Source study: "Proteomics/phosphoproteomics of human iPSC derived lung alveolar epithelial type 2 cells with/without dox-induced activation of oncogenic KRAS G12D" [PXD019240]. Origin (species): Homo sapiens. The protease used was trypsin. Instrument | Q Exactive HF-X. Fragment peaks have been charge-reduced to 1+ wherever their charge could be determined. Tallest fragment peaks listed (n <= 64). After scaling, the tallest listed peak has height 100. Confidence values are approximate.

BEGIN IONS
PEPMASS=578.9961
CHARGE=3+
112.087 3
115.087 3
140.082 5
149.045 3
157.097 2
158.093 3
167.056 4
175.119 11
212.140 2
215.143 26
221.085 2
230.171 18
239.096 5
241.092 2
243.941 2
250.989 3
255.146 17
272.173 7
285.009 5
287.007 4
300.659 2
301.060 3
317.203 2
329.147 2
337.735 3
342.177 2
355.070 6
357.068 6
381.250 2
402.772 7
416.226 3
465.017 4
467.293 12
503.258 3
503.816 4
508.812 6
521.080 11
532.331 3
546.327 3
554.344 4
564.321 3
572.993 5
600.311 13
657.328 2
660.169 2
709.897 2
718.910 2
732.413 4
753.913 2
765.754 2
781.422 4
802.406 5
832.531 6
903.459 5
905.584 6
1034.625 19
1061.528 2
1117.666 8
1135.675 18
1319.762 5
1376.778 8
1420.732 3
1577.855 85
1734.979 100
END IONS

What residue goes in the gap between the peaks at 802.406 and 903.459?
Between the peaks lies a gap of 101.053, matching threonine (T), for which the residue mass is 101.048.

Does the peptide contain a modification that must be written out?
Yes, this peptide carries a TMT 6/10/11-plex tag on the N-terminus and a TMT 6/10/11-plex tag on K2.

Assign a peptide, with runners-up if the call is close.
(tmt)-SK(tmt)SATTTPSGSPR 99%

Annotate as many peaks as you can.
175.119: y(1)+ +R | 272.173: y(2)+ +P | 416.226: y(4)+ +GS | 503.258: y(5)+ +S | 600.311: y(6)+ +P | 300.659: y(6)++ | 802.406: y(8)+ +TT | 903.459: y(9)+ +T | 1061.528: y(11)+ +SA | 709.897: y(12)++ +K(tmt) | 317.203: b(1)+ +(tmt)-S | 337.735: b(2)++ +K(tmt) | 381.250: b(3)++ +S | 832.531: b(4)+ +A | 467.293: b(5)++ +T | 1034.625: b(6)+ +T | 1135.675: b(7)+ +T | 1319.762: b(9)+ +PS | 1376.778: b(10)+ +G | 732.413: b(11)++ +S | 158.093: y(1)-NH3+ | 255.146: y(2)-NH3+ | 342.177: y(3)-NH3+ | 508.812: b(6)-H2O++ | 1117.666: b(7)-H2O+ | 572.993: precursor-H2O+++ | 1734.979: precursor+ | 329.147: internal PSGS | 112.087: immonium R-NH3 | 230.171: cleaved tag

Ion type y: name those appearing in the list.
y1, y2, y4, y5, y6, y8, y9, y11 and y12.

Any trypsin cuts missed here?
1 left uncut: after K2.

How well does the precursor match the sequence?
The deviation from the calculated m/z of 578.9965 is -0.7 ppm.

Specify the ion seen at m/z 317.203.
m/z 317.203 = b(1)+; the first residue (S), charge 1+.